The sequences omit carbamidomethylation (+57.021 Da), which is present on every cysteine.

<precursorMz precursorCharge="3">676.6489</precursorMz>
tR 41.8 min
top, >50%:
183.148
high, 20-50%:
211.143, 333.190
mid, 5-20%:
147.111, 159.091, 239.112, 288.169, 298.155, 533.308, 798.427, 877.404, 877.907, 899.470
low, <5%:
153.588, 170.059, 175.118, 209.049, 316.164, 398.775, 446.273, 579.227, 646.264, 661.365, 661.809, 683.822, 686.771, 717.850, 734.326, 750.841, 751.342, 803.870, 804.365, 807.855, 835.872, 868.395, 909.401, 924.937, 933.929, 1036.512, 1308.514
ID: PIFGDNGSGM[Oxidation]HTHQSIWK (almost certain)
Modified residues: oxidation on M10; Formula: C89H130N26O27S; Monoisotopic mass: 2026.9319 Da; Precursor error: -3.5 ppm; Matched intensity: 79%; From protein: Glutamine synthetase (glnA, A0A0K2G9R8); Location: 258-275
Annotation: 147.111 y1+, 333.190 y2+, 446.273 y3+, 533.308 y4+, 661.365 y5+, 798.427 y6+, 899.470 y7+, 1036.512 y8+, 835.872 y15++, 909.401 y16++, 211.143 b2+, 316.164 y2-NH3+, 683.822 y12-H2O++, 803.870 y15-CH4SO++, 877.404 y16-CH4SO++, 183.148 a2+, 239.112 internal HT, 159.091 immonium W, 804.365 y15-CH4SO++ isotope, 877.907 y16-CH4SO++ isotope

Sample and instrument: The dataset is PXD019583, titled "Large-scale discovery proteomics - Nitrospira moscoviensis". Sampled organism(s): Nitrospira moscoviensis. Sample conditions: run type: fraction series; strain: M-1; genome: NZ_CP011801.1; material: cells; medium: NOB mineral salts medium with nitrite; setting: membrane bioreactor, steady state; extract: soluble protein fraction, high pH reversed-phase fractionated; fraction: high pH fraction 6. Enzyme used for proteolysis: trypsin. For these measurements the instrument was Q Exactive.